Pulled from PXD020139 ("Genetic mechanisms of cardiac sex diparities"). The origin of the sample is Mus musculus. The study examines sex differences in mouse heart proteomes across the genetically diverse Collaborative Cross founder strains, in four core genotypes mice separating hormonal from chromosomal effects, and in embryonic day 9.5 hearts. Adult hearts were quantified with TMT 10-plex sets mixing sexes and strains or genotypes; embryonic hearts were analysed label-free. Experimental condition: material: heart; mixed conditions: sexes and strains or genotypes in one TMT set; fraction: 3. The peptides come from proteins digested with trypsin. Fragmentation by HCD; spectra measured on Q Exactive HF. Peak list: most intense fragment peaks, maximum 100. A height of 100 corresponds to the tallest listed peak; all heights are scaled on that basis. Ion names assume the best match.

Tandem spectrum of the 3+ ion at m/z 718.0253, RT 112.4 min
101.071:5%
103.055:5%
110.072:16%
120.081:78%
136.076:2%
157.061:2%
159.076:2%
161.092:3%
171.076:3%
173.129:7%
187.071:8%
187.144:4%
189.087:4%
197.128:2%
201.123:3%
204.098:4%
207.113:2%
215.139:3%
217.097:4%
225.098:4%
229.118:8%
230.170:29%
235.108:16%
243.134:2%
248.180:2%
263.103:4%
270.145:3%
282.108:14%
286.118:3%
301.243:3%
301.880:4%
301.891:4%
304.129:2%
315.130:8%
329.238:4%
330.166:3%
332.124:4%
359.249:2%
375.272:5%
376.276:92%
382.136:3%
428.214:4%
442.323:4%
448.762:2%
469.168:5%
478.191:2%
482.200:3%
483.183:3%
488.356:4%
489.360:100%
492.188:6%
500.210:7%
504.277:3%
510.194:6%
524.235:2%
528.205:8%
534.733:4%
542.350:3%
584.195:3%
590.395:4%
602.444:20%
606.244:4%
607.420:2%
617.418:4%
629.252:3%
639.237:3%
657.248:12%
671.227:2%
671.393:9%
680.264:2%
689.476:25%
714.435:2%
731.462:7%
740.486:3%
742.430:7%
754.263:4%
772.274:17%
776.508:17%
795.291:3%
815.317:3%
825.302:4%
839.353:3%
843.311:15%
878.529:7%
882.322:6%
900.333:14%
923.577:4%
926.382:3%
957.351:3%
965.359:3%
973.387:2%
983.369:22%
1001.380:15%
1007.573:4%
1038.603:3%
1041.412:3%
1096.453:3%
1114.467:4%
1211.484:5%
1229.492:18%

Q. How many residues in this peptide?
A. Peptide length = 18 residues.

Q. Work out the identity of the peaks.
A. 110.072 imm(H), 120.081 imm(F), 159.076 internal GT, 161.092 a(2), 171.076 b(2)-H2O, 173.129 internal SL-CO, 187.071 internal DA, 187.144 internal TL-CO, 189.087 b(2), 197.128 internal TL-H2O, 201.123 internal SL, 207.113 internal FS-CO, 215.139 internal TL, 217.097 internal FS-H2O, 225.098 internal SH, 229.118 internal LD, 230.170 whole tag, 235.108 internal FS, 263.103 internal DF, 330.166 internal TLD, 359.249 y(1)-NH3, 376.276 y(1), 382.136 internal HED, 469.168 internal DSHE, 489.360 y(2), 492.188 b(10)-H2O²⁺, 500.210 a(5), 510.194 b(5)-H2O, 528.205 b(5), 602.444 y(3), 606.244 b(12)-H2O²⁺, 629.252 a(6), 639.237 b(6)-H2O, 657.248 b(6), 689.476 y(4), 754.263 b(7)-H2O, 772.274 b(7), 776.508 y(5), 815.317 a(8), 825.302 b(8)-H2O, 843.311 b(8), 882.322 b(9)-H2O, 900.333 b(9), 923.577 y(6), 973.387 a(10), 983.369 b(10)-H2O, 1001.380 b(10), 1038.603 y(7), 1096.453 b(11)-H2O, 1114.467 b(11), 1211.484 b(12)-H2O, 1229.492 b(12)

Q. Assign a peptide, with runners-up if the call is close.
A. TSDSHEDAGTLDFSSLLK[TMT6plex] (confidence 99%)

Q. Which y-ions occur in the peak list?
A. y1, y2, y3, y4, y5, y6 and y7.

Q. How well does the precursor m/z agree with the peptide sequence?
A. theoretical_mz=718.0251; error=+0.3 ppm.

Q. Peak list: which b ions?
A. b2, b5, b6, b7, b8, b9, b10, b11 and b12.